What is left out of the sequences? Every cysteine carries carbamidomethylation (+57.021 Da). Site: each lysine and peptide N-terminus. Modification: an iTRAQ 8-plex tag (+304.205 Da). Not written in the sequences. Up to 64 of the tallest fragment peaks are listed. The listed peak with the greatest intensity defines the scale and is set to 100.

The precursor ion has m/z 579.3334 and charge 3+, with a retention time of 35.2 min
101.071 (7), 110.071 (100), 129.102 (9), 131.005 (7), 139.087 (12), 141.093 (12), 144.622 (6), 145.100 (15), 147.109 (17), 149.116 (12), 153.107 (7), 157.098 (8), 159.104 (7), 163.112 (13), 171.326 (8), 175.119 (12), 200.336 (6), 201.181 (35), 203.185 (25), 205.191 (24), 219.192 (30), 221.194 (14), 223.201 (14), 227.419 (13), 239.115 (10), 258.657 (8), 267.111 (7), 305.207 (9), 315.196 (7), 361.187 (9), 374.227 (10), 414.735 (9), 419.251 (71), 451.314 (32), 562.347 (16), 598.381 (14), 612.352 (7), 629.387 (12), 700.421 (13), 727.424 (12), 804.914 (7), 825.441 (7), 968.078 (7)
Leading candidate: NPLAATHEFK
Match confidence: 99%
PTMs: only the fixed ones
Precursor error: -5.4 ppm
Explained intensity: 39%
Measured neutral mass: 1734.978 Da
Residues the ladder does not order: P2-L3, A5-H7
Assigned peaks: 110.07 -> imm. H, 305.21 -> cleaved tag, 419.25 -> b1, 451.31 -> y1, 598.38 -> y2, 629.39 -> b3, 700.42 -> b4, 727.42 -> y3

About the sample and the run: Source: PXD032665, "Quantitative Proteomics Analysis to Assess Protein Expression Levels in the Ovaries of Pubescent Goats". Source species: Capra hircus. Sample conditions: strain: Anhui white goat; material: ovary; itraq mix: prepubertal and pubertal ovaries. The proteins had been digested by trypsin. The instrument was Q Exactive HF.